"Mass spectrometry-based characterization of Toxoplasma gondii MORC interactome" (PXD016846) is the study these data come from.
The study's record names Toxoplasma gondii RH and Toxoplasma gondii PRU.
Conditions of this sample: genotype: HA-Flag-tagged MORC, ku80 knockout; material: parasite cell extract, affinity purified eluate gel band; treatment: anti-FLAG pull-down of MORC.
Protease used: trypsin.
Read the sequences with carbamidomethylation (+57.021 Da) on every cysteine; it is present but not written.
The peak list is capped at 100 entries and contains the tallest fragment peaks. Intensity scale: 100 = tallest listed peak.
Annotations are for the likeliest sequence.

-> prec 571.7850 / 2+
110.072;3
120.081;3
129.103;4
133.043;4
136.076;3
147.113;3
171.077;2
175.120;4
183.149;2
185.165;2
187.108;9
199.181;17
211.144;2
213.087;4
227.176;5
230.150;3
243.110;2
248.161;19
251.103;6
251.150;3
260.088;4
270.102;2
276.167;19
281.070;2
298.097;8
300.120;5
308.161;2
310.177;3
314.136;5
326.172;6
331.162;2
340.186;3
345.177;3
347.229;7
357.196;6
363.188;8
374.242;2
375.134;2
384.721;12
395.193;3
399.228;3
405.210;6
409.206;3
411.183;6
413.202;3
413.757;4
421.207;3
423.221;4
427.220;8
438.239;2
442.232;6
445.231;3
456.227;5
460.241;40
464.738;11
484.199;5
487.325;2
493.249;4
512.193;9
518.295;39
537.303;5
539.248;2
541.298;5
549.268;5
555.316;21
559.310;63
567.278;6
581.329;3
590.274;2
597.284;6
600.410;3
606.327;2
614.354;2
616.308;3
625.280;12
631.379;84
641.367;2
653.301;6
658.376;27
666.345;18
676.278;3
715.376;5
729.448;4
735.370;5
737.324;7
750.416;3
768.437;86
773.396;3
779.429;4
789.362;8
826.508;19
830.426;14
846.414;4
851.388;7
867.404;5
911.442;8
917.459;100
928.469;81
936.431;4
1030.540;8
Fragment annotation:
  175.120 y(1)
  276.167 y(2)
  405.210 y(3)
  518.295 y(4)
  631.379 y(5)
  768.437 y(6)
  384.721 y(6)^2+
  928.469 y(7)
  464.738 y(7)^2+
  375.134 b(3)
  512.193 b(4)
  625.280 b(5)
  867.404 b(7)
  614.354 y(5)-NH3
  911.442 y(7)-NH3
  456.227 y(7)-NH3^2+
  187.108 a(2)
  484.199 a(4)
  597.284 a(5)
  411.183 int(CHL)
  110.072 H immonium
  133.043 C(cam) immonium
Best hit: DVCHLLETR [0.99]
Modified residues: only the fixed ones | Elemental formula: C47H79N15O16S | Monoisotopic mass: 1141.5550 Da | Bond coverage: 7 of 8 | From protein: Transmembrane protein (BN1205_083240, B9QE07) | Position in protein: 803-811 | Observed mass: 1141.555 Da | Stretches of unproven order: D1-V2